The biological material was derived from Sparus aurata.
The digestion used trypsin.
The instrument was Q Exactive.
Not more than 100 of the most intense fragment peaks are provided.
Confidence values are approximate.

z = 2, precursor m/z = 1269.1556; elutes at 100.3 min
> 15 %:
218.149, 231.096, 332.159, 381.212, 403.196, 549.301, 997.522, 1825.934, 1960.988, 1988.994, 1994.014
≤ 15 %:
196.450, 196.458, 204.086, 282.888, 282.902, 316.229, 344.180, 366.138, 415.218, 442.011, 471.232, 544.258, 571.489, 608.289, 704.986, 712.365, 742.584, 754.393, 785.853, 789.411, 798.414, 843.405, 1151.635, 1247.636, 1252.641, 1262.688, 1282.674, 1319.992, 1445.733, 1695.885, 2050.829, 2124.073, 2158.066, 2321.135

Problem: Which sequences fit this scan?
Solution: TELAEPIAVRPTSETVMYPAYAK (99%)

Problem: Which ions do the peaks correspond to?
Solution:
218.149 y2
231.096 b2
332.159 internal YPA
344.180 b3
381.212 y3
403.196 internal PAYA
415.218 b4
544.258 b5
549.301 y5
712.365 y6
754.393 b7
789.411 b15-18^2
798.414 b15^2
843.405 y7
997.522 y18^2
1825.934 b17
1960.988 a18
1988.994 b18
1994.014 y18

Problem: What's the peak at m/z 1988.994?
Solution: For m/z 1988.994, the assignment is b18: the first 18 residues (TELAEPIAVRPTSETVMY), charge 1+.

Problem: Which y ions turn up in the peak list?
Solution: y2, y3, y5, y6, y7 and y18.